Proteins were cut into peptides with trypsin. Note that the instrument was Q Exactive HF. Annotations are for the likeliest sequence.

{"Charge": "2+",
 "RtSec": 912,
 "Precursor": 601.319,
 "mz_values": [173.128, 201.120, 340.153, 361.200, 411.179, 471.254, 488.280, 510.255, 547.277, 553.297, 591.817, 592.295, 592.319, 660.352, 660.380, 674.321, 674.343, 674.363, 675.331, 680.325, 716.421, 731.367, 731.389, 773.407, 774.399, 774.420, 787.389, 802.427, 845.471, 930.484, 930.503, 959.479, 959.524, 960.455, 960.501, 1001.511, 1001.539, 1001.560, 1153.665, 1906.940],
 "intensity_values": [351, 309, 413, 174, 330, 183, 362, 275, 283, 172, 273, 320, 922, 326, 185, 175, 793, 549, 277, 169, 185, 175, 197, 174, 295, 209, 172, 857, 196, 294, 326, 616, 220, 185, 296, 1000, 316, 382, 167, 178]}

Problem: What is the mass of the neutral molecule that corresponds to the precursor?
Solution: 1200.623 Da, the result of (m/z minus 1.00728) times 2.

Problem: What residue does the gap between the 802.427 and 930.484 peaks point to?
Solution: The peaks are 128.057 apart, matching glutamine (Q) with residue mass 128.059.

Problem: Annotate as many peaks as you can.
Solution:
y2	361.200
y6	731.389
y7	802.427
y8	930.484
y9	1001.511
b2	201.120
b5	471.254
a2	173.128
p-H2O++	592.319

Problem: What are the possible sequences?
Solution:
  TVAQAEAGLWR (0.98)